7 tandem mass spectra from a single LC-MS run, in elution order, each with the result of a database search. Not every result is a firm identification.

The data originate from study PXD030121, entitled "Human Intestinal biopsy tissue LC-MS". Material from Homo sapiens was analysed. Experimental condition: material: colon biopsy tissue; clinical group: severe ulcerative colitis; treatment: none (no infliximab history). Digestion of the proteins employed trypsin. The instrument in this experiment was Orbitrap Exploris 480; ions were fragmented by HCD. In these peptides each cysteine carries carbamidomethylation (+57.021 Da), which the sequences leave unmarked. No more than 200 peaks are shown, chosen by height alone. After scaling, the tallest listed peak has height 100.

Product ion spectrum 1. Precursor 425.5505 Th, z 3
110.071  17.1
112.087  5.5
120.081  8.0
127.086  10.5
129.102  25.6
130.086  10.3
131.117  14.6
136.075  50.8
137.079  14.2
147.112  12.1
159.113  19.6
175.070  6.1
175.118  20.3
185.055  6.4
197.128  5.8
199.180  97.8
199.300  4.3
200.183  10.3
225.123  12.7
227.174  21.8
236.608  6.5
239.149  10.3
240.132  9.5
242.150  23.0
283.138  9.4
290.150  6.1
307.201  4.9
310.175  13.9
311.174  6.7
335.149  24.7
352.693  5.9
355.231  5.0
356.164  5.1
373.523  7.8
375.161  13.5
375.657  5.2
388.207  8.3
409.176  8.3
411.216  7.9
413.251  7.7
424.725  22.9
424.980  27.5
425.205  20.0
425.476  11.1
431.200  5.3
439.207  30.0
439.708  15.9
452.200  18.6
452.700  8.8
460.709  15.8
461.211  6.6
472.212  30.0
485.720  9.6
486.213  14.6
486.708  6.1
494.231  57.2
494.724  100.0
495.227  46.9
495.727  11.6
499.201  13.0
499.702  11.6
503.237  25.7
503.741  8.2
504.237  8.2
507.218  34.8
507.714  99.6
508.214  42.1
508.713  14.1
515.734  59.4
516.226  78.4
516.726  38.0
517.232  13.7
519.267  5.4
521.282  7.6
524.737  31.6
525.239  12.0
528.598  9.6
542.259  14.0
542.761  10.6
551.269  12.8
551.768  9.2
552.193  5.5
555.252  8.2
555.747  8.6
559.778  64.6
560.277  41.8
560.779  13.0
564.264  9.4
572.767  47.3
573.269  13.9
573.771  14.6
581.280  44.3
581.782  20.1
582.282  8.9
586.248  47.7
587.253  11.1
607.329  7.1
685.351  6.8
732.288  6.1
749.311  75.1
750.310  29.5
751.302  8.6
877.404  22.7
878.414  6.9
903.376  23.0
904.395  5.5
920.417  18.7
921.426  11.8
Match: ILQK(carb)YNHCR
How sure: fairly confident
Backbone bonds with an ion: 8 of 8; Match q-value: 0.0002; Protein match: UTP--glucose-1-phosphate uridylyltransferase (UGP2, Q16851); Protein positions: 174-182; Protein's organism: Homo sapiens; Observed mass: 1273.630 Da
Peak annotations: {"110.071": "immonium H", "112.087": "immonium R-NH3", "136.075": "immonium Y", "137.079": "immonium Y M+1", "175.118": "y1", "199.180": "a2", "200.183": "a2 M+1", "227.174": "b2", "236.608": "y3++", "242.150": "internal LQ", "335.149": "y2", "355.231": "b3", "375.161": "y5++", "413.251": "internal LQK(carb)", "452.200": "y6-NH3++", "452.700": "y6-NH3++ M+1", "460.709": "y6++", "461.211": "y6++ M+1", "472.212": "y3", "516.226": "y7-NH3++", "516.726": "y7-NH3++ M+1", "517.232": "y7-NH3++ M+2", "524.737": "y7++", "525.239": "y7++ M+1", "542.259": "b8-NH3++", "542.761": "b8-NH3++ M+1", "572.767": "y8-NH3++", "573.269": "y8-NH3++ M+1", "573.771": "y8-NH3++ M+2", "581.280": "y8++", "581.782": "y8++ M+1", "582.282": "y8++ M+2", "586.248": "y4", "587.253": "y4 M+1", "732.288": "y5-NH3", "749.311": "y5", "750.310": "y5 M+1", "903.376": "y6-NH3", "920.417": "y6", "921.426": "y6 M+1"}

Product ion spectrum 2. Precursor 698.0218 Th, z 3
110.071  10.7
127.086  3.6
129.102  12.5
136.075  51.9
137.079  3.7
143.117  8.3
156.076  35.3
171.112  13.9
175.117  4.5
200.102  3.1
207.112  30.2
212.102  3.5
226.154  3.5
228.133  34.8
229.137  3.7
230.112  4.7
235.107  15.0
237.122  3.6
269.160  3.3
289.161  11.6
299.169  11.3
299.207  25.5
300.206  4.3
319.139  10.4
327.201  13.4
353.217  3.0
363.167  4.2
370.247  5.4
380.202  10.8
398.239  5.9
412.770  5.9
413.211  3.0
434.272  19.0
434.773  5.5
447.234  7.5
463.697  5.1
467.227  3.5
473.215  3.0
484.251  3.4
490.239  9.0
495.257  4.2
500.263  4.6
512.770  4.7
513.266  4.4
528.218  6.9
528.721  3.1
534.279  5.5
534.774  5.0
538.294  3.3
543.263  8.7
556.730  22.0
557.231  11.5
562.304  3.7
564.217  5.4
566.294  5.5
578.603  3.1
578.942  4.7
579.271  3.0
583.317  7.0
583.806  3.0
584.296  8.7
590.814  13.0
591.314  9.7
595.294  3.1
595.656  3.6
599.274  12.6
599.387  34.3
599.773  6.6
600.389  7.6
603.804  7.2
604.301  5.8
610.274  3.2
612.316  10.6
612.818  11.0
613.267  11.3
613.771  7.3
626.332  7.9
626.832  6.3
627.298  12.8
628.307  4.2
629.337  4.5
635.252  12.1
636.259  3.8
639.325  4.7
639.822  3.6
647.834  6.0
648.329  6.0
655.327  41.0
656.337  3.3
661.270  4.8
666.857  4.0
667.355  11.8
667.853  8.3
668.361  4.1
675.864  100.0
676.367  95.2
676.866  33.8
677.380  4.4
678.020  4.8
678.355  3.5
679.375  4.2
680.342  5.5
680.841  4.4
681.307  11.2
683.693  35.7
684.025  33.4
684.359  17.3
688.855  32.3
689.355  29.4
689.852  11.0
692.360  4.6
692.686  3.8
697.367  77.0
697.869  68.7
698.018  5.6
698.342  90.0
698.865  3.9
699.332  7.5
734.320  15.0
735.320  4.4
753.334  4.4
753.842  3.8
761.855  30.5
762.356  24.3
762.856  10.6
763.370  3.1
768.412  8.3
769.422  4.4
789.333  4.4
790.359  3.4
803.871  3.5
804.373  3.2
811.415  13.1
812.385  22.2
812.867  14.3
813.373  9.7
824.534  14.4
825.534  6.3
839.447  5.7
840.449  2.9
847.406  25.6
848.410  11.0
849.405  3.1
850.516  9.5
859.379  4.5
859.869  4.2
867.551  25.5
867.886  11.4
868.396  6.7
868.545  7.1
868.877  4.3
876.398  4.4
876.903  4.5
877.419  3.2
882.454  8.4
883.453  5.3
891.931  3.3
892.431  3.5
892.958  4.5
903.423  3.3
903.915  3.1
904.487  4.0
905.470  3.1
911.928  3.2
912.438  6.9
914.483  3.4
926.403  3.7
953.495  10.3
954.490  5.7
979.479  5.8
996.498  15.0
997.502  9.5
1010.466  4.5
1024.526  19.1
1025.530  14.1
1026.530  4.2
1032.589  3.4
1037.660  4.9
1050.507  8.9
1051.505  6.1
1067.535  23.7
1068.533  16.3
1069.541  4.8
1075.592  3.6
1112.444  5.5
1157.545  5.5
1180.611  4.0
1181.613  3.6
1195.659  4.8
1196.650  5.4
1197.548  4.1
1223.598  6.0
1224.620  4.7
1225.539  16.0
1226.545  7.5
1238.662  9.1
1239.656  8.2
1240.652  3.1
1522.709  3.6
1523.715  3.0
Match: YTCHVQHEGLPK(carb)PLTLR
How sure: fairly confident
Backbone bonds with an ion: 9 of 16; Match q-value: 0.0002; Observed mass: 2091.044 Da
Peak annotations: {"110.071": "immonium H", "136.075": "immonium Y", "137.079": "immonium Y M+1", "175.117": "y1", "237.122": "a2", "434.272": "y7++", "434.773": "y7++ M+1", "463.697": "b7++", "528.218": "b8++", "528.721": "b8++ M+1", "556.730": "b9++", "557.231": "b9++ M+1", "599.387": "y5", "600.389": "y5 M+1", "613.267": "b10++", "613.771": "b10++ M+1", "661.270": "b5", "692.360": "parent-NH3+++", "789.333": "b6", "850.516": "y7-NH3", "867.551": "y7", "905.470": "y15-H2O++", "914.483": "y15++", "926.403": "b7", "1037.660": "y9", "1112.444": "b9", "1197.548": "a10", "1225.539": "b10", "1226.545": "b10 M+1"}

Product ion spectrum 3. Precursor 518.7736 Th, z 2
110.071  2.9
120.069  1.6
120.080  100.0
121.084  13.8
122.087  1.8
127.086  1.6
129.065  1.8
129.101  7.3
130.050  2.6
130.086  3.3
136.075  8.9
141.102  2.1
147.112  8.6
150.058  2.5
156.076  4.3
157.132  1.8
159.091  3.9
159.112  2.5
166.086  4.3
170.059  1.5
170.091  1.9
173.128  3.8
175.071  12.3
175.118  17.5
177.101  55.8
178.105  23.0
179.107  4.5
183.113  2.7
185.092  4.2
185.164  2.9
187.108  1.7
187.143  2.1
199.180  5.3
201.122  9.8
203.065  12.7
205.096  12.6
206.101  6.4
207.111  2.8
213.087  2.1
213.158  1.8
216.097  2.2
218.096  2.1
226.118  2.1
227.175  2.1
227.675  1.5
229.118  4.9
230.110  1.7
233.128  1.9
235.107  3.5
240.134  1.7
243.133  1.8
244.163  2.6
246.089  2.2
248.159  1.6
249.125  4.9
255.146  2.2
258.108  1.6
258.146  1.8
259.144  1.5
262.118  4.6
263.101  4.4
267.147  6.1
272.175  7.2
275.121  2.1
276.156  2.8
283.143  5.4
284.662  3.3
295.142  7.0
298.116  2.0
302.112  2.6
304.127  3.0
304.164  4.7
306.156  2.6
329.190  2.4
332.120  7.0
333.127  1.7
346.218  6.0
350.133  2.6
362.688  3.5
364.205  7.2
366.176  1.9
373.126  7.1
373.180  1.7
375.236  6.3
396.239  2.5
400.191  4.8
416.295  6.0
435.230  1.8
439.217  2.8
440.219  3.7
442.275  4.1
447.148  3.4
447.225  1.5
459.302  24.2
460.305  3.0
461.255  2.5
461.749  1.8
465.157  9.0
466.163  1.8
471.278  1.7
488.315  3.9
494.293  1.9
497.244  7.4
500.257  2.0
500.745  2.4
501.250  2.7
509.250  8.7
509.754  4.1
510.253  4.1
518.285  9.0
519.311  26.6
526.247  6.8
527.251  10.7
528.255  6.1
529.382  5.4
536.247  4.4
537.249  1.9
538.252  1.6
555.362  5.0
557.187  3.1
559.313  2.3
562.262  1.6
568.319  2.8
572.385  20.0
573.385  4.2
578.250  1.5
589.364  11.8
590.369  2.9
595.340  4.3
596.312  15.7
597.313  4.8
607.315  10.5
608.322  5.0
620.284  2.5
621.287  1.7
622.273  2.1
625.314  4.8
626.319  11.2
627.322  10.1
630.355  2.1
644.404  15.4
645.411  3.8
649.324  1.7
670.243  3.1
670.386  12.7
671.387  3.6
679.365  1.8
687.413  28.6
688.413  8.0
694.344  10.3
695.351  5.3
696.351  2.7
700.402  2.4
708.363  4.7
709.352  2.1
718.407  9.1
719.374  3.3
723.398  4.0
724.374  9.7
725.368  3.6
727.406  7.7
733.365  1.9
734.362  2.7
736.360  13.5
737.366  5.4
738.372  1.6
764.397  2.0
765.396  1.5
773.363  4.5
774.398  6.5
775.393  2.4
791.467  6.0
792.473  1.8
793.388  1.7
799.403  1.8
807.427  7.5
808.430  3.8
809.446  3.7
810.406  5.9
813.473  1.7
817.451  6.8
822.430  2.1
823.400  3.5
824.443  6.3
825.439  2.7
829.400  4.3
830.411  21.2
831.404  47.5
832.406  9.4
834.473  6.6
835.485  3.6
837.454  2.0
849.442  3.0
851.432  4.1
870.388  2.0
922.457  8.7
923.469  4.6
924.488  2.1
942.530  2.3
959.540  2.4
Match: DSFDIIK(carb)R
How sure: fairly confident
Backbone bonds with an ion: 7 of 7; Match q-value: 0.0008; Protein match: Fibulin-1 (FBLN1, P23142); Protein positions: 643-650; Protein's organism: Homo sapiens; Observed mass: 1035.533 Da
Peak annotations: {"120.080": "immonium F", "121.084": "immonium F M+1", "122.087": "immonium F M+2", "175.071": "a2", "175.118": "y1", "203.065": "b2", "329.190": "y2-NH3", "332.120": "b3-H2O", "333.127": "b3-H2O M+1", "346.218": "y2", "350.133": "b3", "442.275": "y3-NH3", "447.148": "b4-H2O", "459.302": "y3", "460.305": "y3 M+1", "461.255": "y7++", "465.157": "b4", "466.163": "b4 M+1", "555.362": "y4-NH3", "572.385": "y4", "573.385": "y4 M+1", "670.386": "y5-NH3", "671.387": "y5-NH3 M+1", "687.413": "y5", "688.413": "y5 M+1", "817.451": "y6-NH3", "834.473": "y6"}

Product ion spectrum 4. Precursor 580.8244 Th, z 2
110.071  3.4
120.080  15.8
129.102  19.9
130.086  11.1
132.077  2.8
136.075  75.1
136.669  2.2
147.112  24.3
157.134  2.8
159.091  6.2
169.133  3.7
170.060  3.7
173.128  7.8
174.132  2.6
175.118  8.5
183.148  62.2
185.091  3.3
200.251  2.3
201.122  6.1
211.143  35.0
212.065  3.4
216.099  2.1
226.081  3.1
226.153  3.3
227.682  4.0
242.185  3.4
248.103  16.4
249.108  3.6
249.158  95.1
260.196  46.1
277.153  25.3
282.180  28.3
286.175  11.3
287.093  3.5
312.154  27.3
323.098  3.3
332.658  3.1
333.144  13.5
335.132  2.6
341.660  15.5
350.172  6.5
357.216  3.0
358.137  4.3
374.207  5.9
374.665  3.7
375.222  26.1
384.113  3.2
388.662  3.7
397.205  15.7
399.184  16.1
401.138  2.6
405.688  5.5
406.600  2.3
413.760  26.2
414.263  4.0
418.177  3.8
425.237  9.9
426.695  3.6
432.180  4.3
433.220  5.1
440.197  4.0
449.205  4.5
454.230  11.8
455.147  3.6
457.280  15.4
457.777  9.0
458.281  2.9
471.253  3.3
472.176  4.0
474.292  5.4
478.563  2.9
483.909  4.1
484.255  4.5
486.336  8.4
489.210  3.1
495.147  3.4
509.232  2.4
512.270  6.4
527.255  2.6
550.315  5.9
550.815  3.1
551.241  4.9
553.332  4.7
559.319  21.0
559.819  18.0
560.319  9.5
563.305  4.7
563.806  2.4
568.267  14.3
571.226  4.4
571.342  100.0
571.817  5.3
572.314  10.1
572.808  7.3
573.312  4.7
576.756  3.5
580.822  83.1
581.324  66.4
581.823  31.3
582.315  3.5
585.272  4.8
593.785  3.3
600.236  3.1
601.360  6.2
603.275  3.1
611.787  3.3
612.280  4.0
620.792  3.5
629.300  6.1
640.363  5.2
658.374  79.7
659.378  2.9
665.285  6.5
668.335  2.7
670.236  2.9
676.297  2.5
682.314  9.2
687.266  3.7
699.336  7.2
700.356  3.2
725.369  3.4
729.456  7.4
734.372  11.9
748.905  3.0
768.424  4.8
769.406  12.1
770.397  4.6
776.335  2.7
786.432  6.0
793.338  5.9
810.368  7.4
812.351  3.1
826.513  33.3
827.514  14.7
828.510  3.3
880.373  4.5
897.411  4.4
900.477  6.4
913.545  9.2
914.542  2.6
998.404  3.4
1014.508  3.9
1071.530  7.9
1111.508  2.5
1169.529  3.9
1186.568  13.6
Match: unidentified
Observed mass: 1159.634 Da

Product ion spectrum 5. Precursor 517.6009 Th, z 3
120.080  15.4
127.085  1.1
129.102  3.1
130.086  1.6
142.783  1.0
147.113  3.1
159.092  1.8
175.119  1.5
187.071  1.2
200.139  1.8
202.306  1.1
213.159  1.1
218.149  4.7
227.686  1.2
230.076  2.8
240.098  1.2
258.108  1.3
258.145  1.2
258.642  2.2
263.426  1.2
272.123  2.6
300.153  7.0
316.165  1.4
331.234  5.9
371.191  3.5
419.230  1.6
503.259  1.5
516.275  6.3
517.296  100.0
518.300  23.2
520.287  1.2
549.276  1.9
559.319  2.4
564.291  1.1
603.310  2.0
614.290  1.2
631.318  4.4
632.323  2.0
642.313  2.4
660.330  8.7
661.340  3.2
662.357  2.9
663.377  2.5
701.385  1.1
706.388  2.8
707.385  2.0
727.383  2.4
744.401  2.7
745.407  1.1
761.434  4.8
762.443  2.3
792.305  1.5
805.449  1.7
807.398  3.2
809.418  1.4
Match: (carb)-SPKFQLFGSPSGQK
How sure: leaning
Lower-ranked matches: SPK(carb)FQLFGSPSGQK (doubtful)
Protein match: Lactotransferrin (LTF, P02788); Protein positions: 302-315; Protein's organism: Homo sapiens; Observed mass: 1549.781 Da
Peak annotations (first sequence): {"120.080": "immonium F", "129.102": "y1-H2O", "130.086": "y1-NH3", "147.113": "y1", "258.145": "y2-NH3", "258.642": "y5++", "272.123": "internal SPS", "316.165": "b5++", "419.230": "y4", "503.259": "b4", "603.310": "y6", "614.290": "b5-NH3", "631.318": "b5", "632.323": "b5 M+1", "642.313": "y7-H2O", "660.330": "y7", "662.357": "y12++", "727.383": "b6-NH3", "744.401": "b6", "745.407": "b6 M+1", "761.434": "internal PKFQLF", "762.443": "internal PKFQLF M+1", "807.398": "y8"}

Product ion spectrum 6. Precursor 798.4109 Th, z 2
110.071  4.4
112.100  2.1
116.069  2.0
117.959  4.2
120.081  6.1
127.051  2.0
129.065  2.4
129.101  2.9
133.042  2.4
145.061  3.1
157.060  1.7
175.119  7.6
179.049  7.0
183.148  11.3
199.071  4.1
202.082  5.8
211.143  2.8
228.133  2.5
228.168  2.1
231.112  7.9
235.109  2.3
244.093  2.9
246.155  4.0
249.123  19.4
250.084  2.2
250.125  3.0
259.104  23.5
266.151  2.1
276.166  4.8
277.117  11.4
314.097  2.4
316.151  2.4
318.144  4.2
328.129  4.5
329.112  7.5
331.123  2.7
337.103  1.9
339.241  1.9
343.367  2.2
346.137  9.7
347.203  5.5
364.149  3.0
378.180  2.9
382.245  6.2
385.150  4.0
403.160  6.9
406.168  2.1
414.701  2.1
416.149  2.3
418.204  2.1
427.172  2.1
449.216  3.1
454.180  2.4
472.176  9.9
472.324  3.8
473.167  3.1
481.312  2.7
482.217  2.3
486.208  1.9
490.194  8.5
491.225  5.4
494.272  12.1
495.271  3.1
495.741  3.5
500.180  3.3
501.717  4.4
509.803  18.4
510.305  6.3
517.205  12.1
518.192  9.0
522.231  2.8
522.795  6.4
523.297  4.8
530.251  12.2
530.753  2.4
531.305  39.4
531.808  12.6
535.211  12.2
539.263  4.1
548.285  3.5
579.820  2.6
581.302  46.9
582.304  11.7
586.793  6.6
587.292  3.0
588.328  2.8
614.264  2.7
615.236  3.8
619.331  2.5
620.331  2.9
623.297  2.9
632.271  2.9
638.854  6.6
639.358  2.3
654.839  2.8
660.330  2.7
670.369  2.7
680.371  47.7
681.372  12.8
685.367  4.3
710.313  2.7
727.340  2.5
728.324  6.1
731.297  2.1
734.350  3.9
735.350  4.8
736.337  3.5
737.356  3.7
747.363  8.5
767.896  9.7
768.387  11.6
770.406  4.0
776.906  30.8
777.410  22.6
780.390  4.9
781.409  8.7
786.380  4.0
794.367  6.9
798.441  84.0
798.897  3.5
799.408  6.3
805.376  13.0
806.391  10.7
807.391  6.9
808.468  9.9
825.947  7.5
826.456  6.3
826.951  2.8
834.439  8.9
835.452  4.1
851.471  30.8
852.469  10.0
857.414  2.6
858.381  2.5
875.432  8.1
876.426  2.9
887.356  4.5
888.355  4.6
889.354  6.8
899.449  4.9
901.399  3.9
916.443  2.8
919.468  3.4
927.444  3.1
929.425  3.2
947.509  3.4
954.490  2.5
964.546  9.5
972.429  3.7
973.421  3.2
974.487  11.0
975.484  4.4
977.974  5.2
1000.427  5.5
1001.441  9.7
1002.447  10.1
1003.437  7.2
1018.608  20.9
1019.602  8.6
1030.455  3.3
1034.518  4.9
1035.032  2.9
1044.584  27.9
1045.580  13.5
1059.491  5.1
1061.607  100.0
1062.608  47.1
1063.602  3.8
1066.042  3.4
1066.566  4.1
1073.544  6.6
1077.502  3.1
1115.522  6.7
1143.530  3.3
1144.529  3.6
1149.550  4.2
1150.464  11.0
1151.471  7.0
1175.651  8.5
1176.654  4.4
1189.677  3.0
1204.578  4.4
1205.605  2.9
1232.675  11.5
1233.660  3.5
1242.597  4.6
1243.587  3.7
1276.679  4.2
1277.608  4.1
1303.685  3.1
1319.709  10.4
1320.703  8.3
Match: EFSGNPIK(carb)VSFATR
How sure: fairly confident
Backbone bonds with an ion: 12 of 13; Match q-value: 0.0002; Protein match: RNA-binding protein FUS (FUS, P35637); Protein positions: 358-371; Protein's organism: Homo sapiens; Observed mass: 1594.807 Da
Peak annotations: {"120.081": "immonium F", "127.051": "internal SG-H2O", "145.061": "internal SG", "175.119": "y1", "183.148": "internal PI-CO", "211.143": "internal PI", "235.109": "internal FS", "249.123": "a2", "250.125": "a2 M+1", "259.104": "b2-H2O", "276.166": "y2", "277.117": "b2", "346.137": "b3-H2O", "347.203": "y3", "364.149": "b3", "382.245": "internal PIK(carb)", "403.160": "b4-H2O", "406.168": "internal FSGN", "481.312": "internal PIK(carb)V", "494.272": "y4", "495.271": "y4 M+1", "517.205": "b5-H2O", "518.192": "b5-NH3", "522.795": "y9-NH3++", "523.297": "y9-NH3++ M+1", "531.305": "y9++", "531.808": "y9++ M+1", "535.211": "b5", "579.820": "y10-NH3++", "581.302": "y5", "582.304": "y5 M+1", "588.328": "y10++", "615.236": "b6-NH3", "632.271": "b6", "680.371": "y6", "681.372": "y6 M+1", "727.340": "b7-H2O", "728.324": "b7-NH3", "834.439": "y7-NH3", "851.471": "y7", "852.469": "y7 M+1", "916.443": "b8", "964.546": "y8", "1044.584": "y9-NH3", "1045.580": "y9-NH3 M+1", "1061.607": "y9", "1062.608": "y9 M+1", "1175.651": "y10", "1176.654": "y10 M+1", "1232.675": "y11", "1319.709": "y12", "1320.703": "y12 M+1"}

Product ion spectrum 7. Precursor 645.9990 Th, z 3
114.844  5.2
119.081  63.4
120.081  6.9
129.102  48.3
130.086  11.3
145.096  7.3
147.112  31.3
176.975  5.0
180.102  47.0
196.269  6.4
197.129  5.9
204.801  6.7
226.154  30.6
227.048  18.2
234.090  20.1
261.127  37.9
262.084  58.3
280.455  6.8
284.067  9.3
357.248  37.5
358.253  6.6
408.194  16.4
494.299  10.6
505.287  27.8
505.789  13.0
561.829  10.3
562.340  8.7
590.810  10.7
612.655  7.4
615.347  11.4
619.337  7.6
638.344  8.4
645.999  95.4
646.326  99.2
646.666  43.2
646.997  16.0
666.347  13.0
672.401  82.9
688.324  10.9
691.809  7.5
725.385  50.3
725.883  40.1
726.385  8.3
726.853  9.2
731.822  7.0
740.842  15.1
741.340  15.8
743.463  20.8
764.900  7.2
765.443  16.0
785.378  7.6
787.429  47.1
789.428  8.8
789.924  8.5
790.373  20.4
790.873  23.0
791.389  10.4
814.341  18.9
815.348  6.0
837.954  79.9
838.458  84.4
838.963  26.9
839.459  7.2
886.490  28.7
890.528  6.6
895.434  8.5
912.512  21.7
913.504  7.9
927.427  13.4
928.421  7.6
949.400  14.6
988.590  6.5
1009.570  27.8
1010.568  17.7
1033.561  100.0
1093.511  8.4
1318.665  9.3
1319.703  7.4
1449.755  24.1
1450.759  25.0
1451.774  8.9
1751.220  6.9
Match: unidentified
Observed mass: 1934.975 Da